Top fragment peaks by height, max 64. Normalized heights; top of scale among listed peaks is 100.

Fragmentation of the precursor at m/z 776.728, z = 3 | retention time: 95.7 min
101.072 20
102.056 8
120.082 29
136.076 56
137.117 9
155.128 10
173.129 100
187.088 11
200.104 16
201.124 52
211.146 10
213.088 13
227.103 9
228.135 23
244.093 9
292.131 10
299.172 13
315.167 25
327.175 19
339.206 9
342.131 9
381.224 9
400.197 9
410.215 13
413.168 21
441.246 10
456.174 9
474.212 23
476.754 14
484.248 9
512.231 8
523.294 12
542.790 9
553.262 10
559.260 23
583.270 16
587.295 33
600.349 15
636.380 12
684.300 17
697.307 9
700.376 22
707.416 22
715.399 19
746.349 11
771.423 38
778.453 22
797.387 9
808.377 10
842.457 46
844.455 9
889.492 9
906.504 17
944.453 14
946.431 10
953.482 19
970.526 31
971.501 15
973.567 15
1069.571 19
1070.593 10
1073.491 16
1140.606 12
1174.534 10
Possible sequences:
1) SINPDEAVAYGAAVQAAILM(ox)GDK(+8): firm, 99%
Elemental formula: C94[13C]6H162N24[15N]2O35S
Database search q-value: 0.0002
Residues whose order the peaks leave open: S1-I2, P4-A12, G21-D22
Fragment assignments: 155.13 (y1), 327.18 (y3), 474.21 (y4), 587.30 (y5), 700.38 (y6), 771.42 (y7), 842.46 (y8), 970.53 (y9), 1069.57 (y10), 1140.61 (y11), 201.12 (b2), 315.17 (b3), 137.12 (y1-H2O), 410.22 (y4-CH4SO), 523.29 (y5-CH4SO), 636.38 (y6-CH4SO), 707.42 (y7-CH4SO), 778.45 (y8-CH4SO), 953.48 (y9-NH3), 476.75 (y9-H2O++), 808.38 (b8-H2O), 173.13 (a2), 200.10 (internal-QA), 213.09 (internal-PD), 228.14 (internal-IN), 292.13 (internal-AYG), 299.17 (internal-AVQ), 342.13 (internal-PDE), 413.17 (internal-PDEA), 456.17 (internal-NPDE), 583.27 (internal-PDEAVA), 101.07 (Q immonium), 102.06 (E immonium), 136.08 (Y immonium)

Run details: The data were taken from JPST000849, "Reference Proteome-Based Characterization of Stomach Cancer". The sample was taken from Homo sapiens. Gastric cancer cell lysates mixed with a heavy SILAC-labelled reference proteome, digested, peptides fractionated, and fractions analysed by LC-MS/MS on a Q Exactive. Conditions of this sample: strain: SNU-16; material: cells; health: stomach cancer; fraction: fraction 6. The peptides come from proteins digested with trypsin. Instrument and fragmentation method: Q Exactive, HCD.